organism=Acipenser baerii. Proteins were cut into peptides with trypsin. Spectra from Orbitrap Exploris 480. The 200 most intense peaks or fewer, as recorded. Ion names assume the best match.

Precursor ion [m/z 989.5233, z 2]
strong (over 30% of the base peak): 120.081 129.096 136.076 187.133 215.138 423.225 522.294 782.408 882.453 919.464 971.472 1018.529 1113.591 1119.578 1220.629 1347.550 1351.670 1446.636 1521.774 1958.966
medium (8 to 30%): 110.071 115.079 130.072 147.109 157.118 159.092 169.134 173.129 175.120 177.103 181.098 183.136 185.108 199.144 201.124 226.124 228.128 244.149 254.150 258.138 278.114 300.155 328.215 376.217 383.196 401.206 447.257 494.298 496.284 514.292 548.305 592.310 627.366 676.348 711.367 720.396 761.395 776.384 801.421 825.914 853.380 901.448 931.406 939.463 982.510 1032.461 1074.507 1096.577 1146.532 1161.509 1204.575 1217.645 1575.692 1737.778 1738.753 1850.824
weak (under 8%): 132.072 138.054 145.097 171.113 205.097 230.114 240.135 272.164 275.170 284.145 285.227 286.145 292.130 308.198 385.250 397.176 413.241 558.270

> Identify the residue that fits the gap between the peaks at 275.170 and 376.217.
A residue mass of 101.048, that of threonine (T), matches the observed gap of 101.047.

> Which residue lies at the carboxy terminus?
Residue: lysine (K).

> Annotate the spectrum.
110.071 imm(H); 136.076 imm(Y); 215.138 b2; 275.170 y2; 300.155 int IEG; 376.217 y3; 413.241 int IIEG; 447.257 y4; 496.284 b5-H2O; 514.292 b5; 548.305 y5; 627.366 b6; 676.348 y12²⁺; 711.367 y6; 761.395 y14²⁺; 782.408 y7; 825.914 y15²⁺; 882.453 y16²⁺; 901.448 y8-H2O; 919.464 y8; 1018.529 y9; 1119.578 y10; 1220.629 y11; 1351.670 y12; 1521.774 y14

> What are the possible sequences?
TIIEGLMTTVHAYTATQK - secure

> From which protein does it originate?
Glyceraldehyde-3-phosphate dehydrogenase (GAPDH, A0AAD8FZS8, Acipenser oxyrinchus), residues 167 to 184.